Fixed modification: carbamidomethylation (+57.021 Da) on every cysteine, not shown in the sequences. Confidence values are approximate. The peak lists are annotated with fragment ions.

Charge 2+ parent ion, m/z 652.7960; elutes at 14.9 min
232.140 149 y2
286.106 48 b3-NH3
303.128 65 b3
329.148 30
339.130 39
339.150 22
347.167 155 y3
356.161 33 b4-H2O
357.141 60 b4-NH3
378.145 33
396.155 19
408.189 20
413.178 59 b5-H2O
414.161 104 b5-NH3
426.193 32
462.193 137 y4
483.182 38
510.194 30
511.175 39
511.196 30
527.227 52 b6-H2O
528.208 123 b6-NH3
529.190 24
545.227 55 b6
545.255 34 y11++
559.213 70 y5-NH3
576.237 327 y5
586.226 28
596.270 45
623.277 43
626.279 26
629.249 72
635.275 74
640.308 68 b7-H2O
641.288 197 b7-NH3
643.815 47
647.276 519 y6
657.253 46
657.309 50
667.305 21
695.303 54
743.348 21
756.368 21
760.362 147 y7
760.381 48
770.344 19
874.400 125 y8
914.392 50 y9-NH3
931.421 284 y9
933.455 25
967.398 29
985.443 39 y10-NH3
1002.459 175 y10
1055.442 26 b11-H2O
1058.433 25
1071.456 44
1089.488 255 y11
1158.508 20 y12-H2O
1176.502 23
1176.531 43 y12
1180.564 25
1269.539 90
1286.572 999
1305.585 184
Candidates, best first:
1. QSSAGNLANDN[Deamidated]GR (almost certain, 99%)
Modified residues: deamidation on N11
Molecular formula: C49H81N19O23
Calculated mass: 1303.5753 Da
Error: +1.7 ppm
Intensity explained: 59%
Bonds covered: 11 of 12
From protein: TonB dependent receptor (CCNA_03615, A0A0H3CDK2)
Taxon: Caulobacter vibrioides
Precursor neutral mass: 1303.577 Da

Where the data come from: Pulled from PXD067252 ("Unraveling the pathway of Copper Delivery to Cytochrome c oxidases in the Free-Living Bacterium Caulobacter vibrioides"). Source organism: Caulobacter vibrioides NA1000. The sample: strain: NA1000; material: whole cells. The sample was digested using trypsin. Measurements were performed with timsTOF Pro as the instrument.